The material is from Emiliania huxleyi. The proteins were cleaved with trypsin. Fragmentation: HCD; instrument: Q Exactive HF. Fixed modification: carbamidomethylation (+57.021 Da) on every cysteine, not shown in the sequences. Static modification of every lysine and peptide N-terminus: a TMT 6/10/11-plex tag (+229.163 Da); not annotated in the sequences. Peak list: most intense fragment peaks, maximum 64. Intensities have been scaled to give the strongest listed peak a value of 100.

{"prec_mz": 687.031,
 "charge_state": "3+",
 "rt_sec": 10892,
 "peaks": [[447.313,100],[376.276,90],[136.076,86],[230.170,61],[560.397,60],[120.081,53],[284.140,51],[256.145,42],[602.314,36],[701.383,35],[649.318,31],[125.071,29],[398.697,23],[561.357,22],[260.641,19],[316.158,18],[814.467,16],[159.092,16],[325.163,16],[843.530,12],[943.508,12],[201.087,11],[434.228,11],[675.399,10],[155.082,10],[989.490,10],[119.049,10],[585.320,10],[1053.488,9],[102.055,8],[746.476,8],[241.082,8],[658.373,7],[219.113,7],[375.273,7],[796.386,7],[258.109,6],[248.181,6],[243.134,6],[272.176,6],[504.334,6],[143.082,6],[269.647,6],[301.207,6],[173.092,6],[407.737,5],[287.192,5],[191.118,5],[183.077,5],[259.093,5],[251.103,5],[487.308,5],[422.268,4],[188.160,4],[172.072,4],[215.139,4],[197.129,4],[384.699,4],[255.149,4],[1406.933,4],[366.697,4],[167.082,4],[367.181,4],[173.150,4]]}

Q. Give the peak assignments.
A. y1 = 376.28, y2 = 447.31, y3 = 560.40, y4 = 746.48, y5 = 843.53, y5^2 = 422.27, b1 = 287.19, b2 = 434.23, b4 = 649.32, b5 = 796.39, b8 = 1053.49, b4-CH4SO = 585.32, b8-CH4SO = 989.49, internal AA = 143.08, internal FA-CO = 191.12, internal FA = 219.11, internal PW-CO = 256.15, internal AAD = 258.11, internal PW = 284.14, F immonium = 120.08, Y immonium = 136.08, W immonium = 159.09, whole tag = 230.17

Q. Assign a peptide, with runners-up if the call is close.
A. {"GM(ox)SQFAADYPWLAK": 0.99}
Likely co-fragmented peptide: AWDVIEAEELNGQK/3 at m/z 687.38, with y2 = 504.33, y3 = 561.36, b3 = 602.31, y4 = 675.40, b4 = 701.38, b5 = 814.47, b6 = 943.51